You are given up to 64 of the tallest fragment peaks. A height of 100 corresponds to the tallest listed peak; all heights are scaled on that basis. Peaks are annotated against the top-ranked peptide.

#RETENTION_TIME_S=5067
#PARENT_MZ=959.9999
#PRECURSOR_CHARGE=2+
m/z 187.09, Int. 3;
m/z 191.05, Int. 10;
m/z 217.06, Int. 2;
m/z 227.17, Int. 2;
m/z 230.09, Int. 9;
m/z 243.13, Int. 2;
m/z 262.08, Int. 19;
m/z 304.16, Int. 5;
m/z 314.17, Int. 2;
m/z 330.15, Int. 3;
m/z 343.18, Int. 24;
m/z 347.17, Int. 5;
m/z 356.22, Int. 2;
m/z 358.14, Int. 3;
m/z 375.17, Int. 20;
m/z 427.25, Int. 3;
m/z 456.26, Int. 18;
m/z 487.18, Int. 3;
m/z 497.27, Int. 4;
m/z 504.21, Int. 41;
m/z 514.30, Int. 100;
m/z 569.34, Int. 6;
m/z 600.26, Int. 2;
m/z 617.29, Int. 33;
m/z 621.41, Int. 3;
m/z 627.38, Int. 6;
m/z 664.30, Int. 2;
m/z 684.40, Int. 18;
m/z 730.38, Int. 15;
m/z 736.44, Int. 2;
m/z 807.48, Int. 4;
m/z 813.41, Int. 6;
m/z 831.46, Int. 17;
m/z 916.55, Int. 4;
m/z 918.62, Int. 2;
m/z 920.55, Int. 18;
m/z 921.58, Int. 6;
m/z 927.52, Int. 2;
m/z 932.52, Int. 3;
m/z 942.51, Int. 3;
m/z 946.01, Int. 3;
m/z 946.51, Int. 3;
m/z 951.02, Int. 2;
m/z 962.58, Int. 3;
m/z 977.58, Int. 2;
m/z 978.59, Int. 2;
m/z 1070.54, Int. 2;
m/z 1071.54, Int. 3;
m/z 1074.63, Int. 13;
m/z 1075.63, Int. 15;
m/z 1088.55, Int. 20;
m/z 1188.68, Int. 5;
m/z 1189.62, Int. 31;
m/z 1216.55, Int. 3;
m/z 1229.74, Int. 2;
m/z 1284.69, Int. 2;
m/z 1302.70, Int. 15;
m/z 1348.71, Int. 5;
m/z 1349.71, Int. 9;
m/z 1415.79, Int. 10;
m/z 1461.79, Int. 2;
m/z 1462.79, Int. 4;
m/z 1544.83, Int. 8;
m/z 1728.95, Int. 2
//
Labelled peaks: 304.16 is y2 +ER | 514.30 is y4 +PI | 627.38 is y5 +I | 684.40 is y6 +G | 1189.62 is y10 | 1302.70 is y11 +L | 1415.79 is y12 +L | 1544.83 is y13 +E | 1728.95 is y15 +AL | 191.05 is b1 +(carb)-M(ox) | 262.08 is b2 +A | 375.17 is b3 +L | 504.21 is b4 +E | 617.29 is b5 +L | 730.38 is b6 +L | 497.27 is y4-NH3 | 1071.54 is y9-NH3 | 1284.69 is y11-H2O | 813.41 is b7-H2O | 347.17 is a3 | 227.17 is int LL | 243.13 is int LE | 314.17 is int ALE | 356.22 is int LEL | 427.25 is int ALEL
Ranking:
#1 (carb)-M(ox)ALELLTQEFGIPIER | confident
Formula: C85H139N21O27S | Bonds covered: 10 of 15 | From protein: Alanine--tRNA ligase, cytoplasmic (AARS1, P49588) | Residues: 117-132 | Measured neutral mass: 1917.985 Da

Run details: The sample originates from Homo sapiens. Sample conditions: strain: BT-474; material: cultured breast cancer cells; extract: full proteome, hydrophilic strong anion exchange fractionation; fraction: 18. Protease: trypsin. The technique used to fragment the peptides was HCD.